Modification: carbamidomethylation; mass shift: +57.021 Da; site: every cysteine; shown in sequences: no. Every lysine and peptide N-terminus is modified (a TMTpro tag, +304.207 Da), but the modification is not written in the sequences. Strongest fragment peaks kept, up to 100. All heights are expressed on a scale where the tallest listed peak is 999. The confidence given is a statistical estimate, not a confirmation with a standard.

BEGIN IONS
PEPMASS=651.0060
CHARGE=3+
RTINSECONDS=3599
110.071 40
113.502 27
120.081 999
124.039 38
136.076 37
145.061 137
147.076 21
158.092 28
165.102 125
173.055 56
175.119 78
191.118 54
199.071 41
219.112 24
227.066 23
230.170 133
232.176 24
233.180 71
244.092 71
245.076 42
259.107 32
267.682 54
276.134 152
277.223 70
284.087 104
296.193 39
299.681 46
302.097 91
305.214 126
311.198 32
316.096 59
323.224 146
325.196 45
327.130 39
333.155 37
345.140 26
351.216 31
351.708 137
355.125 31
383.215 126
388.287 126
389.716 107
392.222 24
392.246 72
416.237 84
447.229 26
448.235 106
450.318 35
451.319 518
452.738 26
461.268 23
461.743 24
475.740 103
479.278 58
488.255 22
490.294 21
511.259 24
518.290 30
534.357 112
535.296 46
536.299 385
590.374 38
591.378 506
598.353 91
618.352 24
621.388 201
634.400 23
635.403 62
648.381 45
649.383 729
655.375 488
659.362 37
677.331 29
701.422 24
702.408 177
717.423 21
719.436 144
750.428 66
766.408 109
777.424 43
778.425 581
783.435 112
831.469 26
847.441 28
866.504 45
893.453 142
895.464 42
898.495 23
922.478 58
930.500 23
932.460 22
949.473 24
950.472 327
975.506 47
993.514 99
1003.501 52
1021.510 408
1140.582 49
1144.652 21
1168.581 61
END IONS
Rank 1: SSGIEN(+0.98)GAFQGM(+15.99)K (0.99)
Precursor error: -2.7 ppm; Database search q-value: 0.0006; From protein: Decorin (DCN, P07585); Protein's organism: Homo sapiens; Observed mass: 1949.996 Da
Fragment matches:
120.081 immonium F
145.061 internal SG
173.055 internal N(+0.98)G
191.118 internal AF-CO
219.112 internal AF
227.066 internal EN(+0.98)-H2O
244.092 internal N(+0.98)GA
245.076 internal EN(+0.98)
267.682 y2-CH4SO 2+
276.134 internal FQ
284.087 internal EN(+0.98)G-H2O
299.681 y2 2+
302.097 internal EN(+0.98)G
305.214 cleaved tag
333.155 internal FQG
392.222 y4 2+
392.246 b1
451.319 y1
461.268 b2-H2O
479.278 b2
518.290 b3-H2O
534.357 y2-CH4SO
536.299 b3
591.378 y3-CH4SO
598.353 y2
621.388 a4
649.383 b4
655.375 y3
719.436 y4-CH4SO
750.428 a5
766.408 y4-NH3
778.425 b5
783.435 y4
866.504 y5-CH4SO
893.453 b6
922.478 a7
930.500 y5
932.460 b7-H2O
950.472 b7
993.514 a8
1003.501 b8-H2O
1021.510 b8
1140.582 a9
1168.581 b9

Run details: Species: Homo sapiens. Protein cleavage by trypsin. MS2 spectra: HCD, acquired on Orbitrap Exploris 480.